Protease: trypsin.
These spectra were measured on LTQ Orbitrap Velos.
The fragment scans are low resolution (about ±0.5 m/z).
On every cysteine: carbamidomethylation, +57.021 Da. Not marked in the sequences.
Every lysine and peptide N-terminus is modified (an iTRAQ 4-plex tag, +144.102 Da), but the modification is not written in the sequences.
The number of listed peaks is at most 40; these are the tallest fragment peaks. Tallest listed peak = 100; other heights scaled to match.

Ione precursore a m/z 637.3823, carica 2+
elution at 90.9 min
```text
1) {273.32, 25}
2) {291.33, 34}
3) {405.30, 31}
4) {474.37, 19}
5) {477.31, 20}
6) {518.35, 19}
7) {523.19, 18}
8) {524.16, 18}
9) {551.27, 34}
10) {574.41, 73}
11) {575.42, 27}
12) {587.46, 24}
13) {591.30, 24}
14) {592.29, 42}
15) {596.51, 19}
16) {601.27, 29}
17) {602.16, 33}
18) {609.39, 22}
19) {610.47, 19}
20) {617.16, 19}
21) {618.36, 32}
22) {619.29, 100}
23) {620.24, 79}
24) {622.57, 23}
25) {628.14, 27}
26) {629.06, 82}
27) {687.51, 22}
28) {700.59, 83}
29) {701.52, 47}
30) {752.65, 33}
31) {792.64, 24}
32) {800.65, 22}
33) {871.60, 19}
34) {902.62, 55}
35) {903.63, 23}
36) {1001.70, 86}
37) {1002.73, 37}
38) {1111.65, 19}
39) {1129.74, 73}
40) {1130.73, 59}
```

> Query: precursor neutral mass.
Applying (m/z − 1.00728) × 2 yields 1272.750 Da.

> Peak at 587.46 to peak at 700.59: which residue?
Gap of 113.13 observed, consistent with residue mass 113.08 for leucine or isoleucine (L/I).

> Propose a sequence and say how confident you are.
QVSDLISVLR (98%)

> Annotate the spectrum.
273.32  b1
474.37  y4
574.41  b4
575.42  b4+i
587.46  y5
687.51  b5
700.59  y6
701.52  y6+i
800.65  b6
902.62  y8
903.63  y8+i
1001.70  y9
1002.73  y9+i

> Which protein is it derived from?
Probable ATP-dependent RNA helicase DDX5 (DDX5, P17844), residues 452 to 461.

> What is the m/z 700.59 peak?
The peak at m/z 700.59 comes from y6, that is, the last 6 residues (LISVLR), charge 1+.